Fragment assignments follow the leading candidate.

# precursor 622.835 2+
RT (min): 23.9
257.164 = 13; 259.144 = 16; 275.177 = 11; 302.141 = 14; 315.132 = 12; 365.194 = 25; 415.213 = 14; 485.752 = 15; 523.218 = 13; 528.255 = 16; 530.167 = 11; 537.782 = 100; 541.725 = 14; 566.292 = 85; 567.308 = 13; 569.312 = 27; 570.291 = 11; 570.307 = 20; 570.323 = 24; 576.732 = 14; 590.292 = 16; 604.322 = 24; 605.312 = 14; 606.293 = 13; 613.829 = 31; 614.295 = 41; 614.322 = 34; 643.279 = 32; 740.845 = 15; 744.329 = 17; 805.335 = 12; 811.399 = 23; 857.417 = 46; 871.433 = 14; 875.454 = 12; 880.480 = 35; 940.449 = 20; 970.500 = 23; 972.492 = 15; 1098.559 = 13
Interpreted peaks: 880.480 y7, 537.782 y8 2+ +H(cam), 566.292 y9 2+ +G, 365.194 b3 +LGH(cam), 528.255 b4 +Y, 643.279 b5 +D, 744.329 b6 +T, 857.417 b7 +L, 970.500 b8 +I, 485.752 b8 2+, 1098.559 b9 +Q, 613.829 p-H2O 2+, 614.322 p-NH3 2+
Call: LGH(cam)YDTLIQK
Confidence in the match: fair, 70%
Measured neutral mass: 1243.655 Da

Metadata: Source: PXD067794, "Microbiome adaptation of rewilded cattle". This sample is of Bos taurus origin. Conditions of this sample: material: feces; setting: rewilded free-ranging herd, forest and coastal foraging; extract: microbial cell protein, in-gel tryptic digest. For digestion, trypsin was used. Data were collected on timsTOF Pro.